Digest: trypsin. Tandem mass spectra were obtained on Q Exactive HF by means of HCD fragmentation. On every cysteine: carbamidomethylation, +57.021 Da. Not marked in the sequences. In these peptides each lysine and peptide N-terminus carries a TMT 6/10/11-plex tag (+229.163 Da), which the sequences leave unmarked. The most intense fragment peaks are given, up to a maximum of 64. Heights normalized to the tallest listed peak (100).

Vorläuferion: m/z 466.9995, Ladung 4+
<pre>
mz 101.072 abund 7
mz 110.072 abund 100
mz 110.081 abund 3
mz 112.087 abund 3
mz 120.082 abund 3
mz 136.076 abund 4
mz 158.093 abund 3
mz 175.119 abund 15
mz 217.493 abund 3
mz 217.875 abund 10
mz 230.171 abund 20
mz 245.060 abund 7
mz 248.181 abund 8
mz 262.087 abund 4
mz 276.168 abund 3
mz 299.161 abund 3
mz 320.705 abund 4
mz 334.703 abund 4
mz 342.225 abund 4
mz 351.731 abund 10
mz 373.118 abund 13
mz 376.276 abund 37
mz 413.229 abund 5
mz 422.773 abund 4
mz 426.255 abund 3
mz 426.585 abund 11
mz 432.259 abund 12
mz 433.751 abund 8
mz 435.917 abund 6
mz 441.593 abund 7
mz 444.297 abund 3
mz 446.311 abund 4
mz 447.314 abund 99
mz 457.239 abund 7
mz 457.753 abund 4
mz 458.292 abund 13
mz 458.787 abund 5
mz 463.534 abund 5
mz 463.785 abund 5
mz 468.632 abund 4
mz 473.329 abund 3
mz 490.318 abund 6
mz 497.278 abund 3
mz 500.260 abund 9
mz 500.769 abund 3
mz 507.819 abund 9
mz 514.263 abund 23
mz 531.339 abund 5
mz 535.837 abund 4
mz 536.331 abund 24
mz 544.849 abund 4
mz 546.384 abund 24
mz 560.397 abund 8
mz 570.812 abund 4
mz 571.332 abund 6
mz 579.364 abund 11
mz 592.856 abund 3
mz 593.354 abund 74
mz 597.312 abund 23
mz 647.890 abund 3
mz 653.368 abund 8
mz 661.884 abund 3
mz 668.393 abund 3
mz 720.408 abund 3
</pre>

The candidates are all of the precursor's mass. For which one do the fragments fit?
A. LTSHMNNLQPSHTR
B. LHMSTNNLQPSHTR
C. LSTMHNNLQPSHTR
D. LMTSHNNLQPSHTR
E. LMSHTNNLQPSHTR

Answer: A (LTSHMNNLQPSHTR). b and y ions that find a matching peak: 13 for A, 9 for B, 10 for C, 9 for D and 9 for E.

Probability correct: 0.99
Interpreted peaks:
101.072 → imm Q
110.072 → imm H
112.087 → imm R-NH3
158.093 → y1-NH3
175.119 → y1
230.171 → tag ion
276.168 → y2
299.161 → y5 2+
334.703 → b4 2+
413.229 → y3
444.297 → b2
457.239 → b6 2+
500.260 → y4
514.263 → b7 2+
531.339 → b3
570.812 → b8 2+
597.312 → y5
668.393 → b4